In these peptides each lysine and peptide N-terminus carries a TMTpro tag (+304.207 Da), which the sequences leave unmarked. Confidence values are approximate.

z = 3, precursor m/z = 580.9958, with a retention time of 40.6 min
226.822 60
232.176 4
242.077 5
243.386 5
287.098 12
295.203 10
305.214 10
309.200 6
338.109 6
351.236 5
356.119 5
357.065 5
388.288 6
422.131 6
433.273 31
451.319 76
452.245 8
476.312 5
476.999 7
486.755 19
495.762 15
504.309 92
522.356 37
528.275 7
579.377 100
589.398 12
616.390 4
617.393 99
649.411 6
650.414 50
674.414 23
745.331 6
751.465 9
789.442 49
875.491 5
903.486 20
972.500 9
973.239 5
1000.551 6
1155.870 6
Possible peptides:
#1 QAIGDNSTAGAK: 99%
Molecular formula: C61[13C]14H127N17[15N]4O25 | Precursor mass error: -0.4 ppm | Cleavages seen: 11 of 11 | Protein match: Putative Adventurous gliding motility protein V (Bd0419, Q6MQP1) | Taxon: Bdellovibrio bacteriovorus | Neutral mass: 1739.966 Da
Peak identities: 287.10 [internal GDN]; 305.21 [cleaved tag]; 433.27 [b1]; 451.32 [y1]; 476.31 [a2]; 504.31 [b2]; 522.36 [y2]; 579.38 [y3]; 589.40 [a3]; 617.39 [b3]; 650.41 [y4]; 674.41 [b4]; 751.47 [y5]; 789.44 [b5]; 875.49 [a6]; 903.49 [b6]; 972.50 [b7-H2O]

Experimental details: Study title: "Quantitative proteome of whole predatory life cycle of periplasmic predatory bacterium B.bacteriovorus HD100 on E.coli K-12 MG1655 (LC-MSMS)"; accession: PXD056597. Sample from Bdellovibrio bacteriovorus HD100. Recorded for this sample: strain: HD100 and K-12 MG1655; material: cell pellet; genotype: wild type; medium: Ca/HEPES buffer. Enzyme: trypsin. The instrument in this experiment was Orbitrap Fusion Lumos.